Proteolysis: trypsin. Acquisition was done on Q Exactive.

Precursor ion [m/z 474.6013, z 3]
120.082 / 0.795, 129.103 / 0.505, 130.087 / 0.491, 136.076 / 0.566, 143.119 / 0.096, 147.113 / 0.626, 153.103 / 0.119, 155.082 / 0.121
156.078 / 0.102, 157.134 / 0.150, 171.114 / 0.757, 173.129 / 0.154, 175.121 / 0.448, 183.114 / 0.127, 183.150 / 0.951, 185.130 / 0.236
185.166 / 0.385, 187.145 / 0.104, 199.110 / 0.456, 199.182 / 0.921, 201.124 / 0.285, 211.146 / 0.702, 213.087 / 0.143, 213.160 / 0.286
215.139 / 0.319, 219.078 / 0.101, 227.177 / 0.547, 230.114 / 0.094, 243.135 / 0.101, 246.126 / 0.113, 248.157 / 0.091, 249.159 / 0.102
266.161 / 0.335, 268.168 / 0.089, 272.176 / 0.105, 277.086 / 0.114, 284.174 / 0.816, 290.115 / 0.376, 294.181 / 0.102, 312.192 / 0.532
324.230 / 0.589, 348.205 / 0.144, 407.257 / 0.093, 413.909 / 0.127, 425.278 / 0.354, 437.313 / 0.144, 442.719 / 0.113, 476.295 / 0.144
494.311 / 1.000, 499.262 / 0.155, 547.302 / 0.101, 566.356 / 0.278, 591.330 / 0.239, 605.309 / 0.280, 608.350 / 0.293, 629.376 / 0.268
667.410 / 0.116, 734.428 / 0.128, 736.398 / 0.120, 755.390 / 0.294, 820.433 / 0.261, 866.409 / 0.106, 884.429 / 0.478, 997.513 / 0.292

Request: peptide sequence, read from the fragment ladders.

Converting the precursor at m/z 474.6013 (3+) to neutral mass gives 1420.782 Da.

y series, C-terminal residue first, counted from water plus a proton (19.018):
y1 147.113: +128.095 = K
y2 284.174: +137.061 = H
y4 494.311: +210.137 = possibly L/I + P (order not shown)
y5 608.350: +114.039 = N
y6 755.390: +147.040 = M(+15.99)
y7 884.429: +129.039 = E
y8 997.513: +113.084 = L/I
Intact peptide (MH+) less the final y ion: 424.28 = residues left unassigned

Stepping through the b ions from the N-terminus, beginning from a proton (1.007):
b2 199.110: +198.103 = possibly P + T (order not shown)
b3 312.192: +113.082 = L/I
b4 425.278: +113.086 = L/I
b6 667.410: +242.132 = possibly E + L/I, or K + N (order not shown)

From these steps alone: (198.103 Da)LLLEM(+15.99)N(210.137 Da)HK. Any L could be I.

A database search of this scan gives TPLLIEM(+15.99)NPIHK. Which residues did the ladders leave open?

The gap of 198.103 is TP, calculated 198.100.
The gap of 210.137 is PI, calculated 210.137.
Peptide mass: 1420.775 Da (calculated).

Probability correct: 99%
Annotation: 494.311 -> y4 | 284.174 -> y2 | 171.114 -> a2 | 147.113 -> y1 | 324.230 -> PLL internal | 312.192 -> b3 | 129.103 -> y1-H2O | 130.087 -> y1-NH3 | 884.429 -> y7 | 199.110 -> b2 | 425.278 -> b4 | 266.161 -> y2-H2O | 755.390 -> y6 | 608.350 -> y5 | 997.513 -> y8 | 566.356 -> PLLIE internal | 820.433 -> y7-CH4SO | 591.330 -> y5-NH3 | 499.262 -> y8++ | 437.313 -> PLLI internal | 348.205 -> PIH internal | 667.410 -> b6 | 442.719 -> y7++ | 866.409 -> y7-H2O | 294.181 -> b3-H2O